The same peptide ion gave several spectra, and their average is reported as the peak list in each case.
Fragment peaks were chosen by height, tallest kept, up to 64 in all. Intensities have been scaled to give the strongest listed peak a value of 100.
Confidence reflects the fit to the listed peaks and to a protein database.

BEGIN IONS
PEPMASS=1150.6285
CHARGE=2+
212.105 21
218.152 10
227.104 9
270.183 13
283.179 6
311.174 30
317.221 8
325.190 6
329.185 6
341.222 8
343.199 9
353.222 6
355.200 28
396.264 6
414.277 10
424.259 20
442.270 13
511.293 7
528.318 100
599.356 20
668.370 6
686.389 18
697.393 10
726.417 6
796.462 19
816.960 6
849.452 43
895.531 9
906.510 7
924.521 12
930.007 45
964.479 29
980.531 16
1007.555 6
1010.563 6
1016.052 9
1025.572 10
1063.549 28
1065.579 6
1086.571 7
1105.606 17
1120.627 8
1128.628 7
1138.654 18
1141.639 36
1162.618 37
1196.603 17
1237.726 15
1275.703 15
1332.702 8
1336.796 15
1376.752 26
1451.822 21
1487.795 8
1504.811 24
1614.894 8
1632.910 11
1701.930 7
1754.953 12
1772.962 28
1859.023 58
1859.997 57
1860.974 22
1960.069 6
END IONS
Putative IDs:
1. LGVATPEKQTIVVDYSAPNVAK - firm
Chemical formula: C103H170N26O33
Monoisotopic mass: 2299.2424 Da
Share of listed intensity explained: 79%
Backbone bonds with an ion: 17 of 21
Protein match: Arginine--tRNA ligase (argS, P11875)
Location: 105-126
Organism: Escherichia coli
Order not fixed by the main ion series: L1-G2, P6-E7, P18-N19, A21-K22
Identified fragments:
528.32  y5
930.01  y17^2
849.45  y8
1162.62  y11
1141.64  parent-H2O^2
311.17  internal PNV
964.48  y9
355.20  internal PEK
1772.96  b17
1063.55  y10
1376.75  y13
1504.81  y14
212.11  internal PN
1451.82  b14
599.36  y6
424.26  b5-H2O
796.46  b8
686.39  y7
1138.65  b11
980.53  y18^2
1237.73  b12
1275.70  y12
1336.80  b13
270.18  b3
442.27  b5
924.52  b9
1754.95  b17-H2O
1632.91  y15
697.39  internal PEKQTI
1025.57  b10
218.15  y2
414.28  a5
343.20  internal QTI
227.10  internal PE
1016.05  y19^2
317.22  y3
341.22  b4
1487.80  y14-NH3
1614.89  b15
511.29  y5-NH3
1701.93  b16
906.51  b9-H2O
1065.58  y20^2
1007.56  b10-H2O
816.96  y15^2
329.19  internal GVAT
1960.07  y18
726.42  b14^2
325.19  internal QTI-H2O
668.37  b7

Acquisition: Material from Escherichia coli was analysed. Fragmentation type: HCD.